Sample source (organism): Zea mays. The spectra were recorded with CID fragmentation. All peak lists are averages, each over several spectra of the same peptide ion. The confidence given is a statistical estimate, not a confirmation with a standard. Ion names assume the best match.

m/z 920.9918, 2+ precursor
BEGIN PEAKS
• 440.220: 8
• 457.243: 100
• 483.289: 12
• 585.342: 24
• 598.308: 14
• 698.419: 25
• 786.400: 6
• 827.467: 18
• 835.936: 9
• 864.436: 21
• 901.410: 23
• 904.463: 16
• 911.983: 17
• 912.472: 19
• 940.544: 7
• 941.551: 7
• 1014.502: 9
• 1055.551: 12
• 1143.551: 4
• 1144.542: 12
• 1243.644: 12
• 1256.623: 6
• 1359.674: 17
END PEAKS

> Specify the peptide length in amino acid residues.
The peptide is 17 residues long.

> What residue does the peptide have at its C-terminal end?
R = arginine.

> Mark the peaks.
457.243: y(4), 585.342: y(5) +K, 698.419: y(6) +L, 827.467: y(7) +E, 940.544: y(8) +L, 1055.551: y(9) +D, 1243.644: y(11) +TS, 835.936: y(15)²⁺, 864.436: y(16)²⁺ +G, 483.289: b(5), 598.308: b(6) +D, 786.400: b(8) +TS, 901.410: b(9) +D, 1014.502: b(10) +L, 1143.551: b(11) +E, 1256.623: b(12) +L, 440.220: y(4)-NH3, 911.983: p-H2O²⁺, 912.472: p-NH3²⁺, 941.551: y(8)+i

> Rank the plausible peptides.
LGVNVDTSDLELKPQGR
Probability correct: 99%
Competing matches: none